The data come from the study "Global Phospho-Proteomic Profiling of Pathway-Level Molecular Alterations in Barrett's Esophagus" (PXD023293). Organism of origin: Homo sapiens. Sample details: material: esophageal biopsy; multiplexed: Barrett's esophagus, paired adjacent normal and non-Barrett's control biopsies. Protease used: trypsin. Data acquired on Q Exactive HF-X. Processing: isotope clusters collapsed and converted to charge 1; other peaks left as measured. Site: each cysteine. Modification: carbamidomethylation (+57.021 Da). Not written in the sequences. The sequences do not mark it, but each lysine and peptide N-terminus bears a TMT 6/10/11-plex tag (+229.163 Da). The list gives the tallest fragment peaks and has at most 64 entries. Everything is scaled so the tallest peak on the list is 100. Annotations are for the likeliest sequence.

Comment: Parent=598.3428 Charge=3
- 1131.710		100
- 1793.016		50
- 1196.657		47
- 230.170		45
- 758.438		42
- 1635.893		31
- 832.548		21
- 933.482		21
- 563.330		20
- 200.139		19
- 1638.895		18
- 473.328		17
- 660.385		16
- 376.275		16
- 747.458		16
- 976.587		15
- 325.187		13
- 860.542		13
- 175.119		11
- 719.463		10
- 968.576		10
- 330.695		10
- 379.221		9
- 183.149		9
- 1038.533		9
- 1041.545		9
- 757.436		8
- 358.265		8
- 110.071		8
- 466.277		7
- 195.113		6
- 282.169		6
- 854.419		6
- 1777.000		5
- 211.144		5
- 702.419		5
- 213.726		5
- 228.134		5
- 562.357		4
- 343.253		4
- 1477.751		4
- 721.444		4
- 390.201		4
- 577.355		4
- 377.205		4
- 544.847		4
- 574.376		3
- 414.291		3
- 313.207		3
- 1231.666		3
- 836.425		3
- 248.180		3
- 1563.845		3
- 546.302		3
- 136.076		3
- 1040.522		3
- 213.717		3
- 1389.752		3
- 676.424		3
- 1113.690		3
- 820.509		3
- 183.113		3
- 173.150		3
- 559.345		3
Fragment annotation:
- y1, 376.275
- y2, 562.357
- y4, 836.425
- y5, 933.482
- y7^2, 702.419
- b1, 390.201
- b2, 747.458
- b3, 860.542
- b6, 1231.666
- y1-H2O, 358.265
- a2, 719.463
- a3, 832.548
- parent, 1793.016
- intact tag, 230.170
Sequence: CKIPCNWK [0.99]
Chemical formula: C72[13C]12H136N17[15N]3O18S2; Monoisotopic mass: 1792.0097 Da; Precursor mass error: -1.7 ppm; Intensity explained: 29%; Cleavages seen: 6 of 7; Protein: Pleiotrophin (PTN, P21246); Measured neutral mass: 1792.007 Da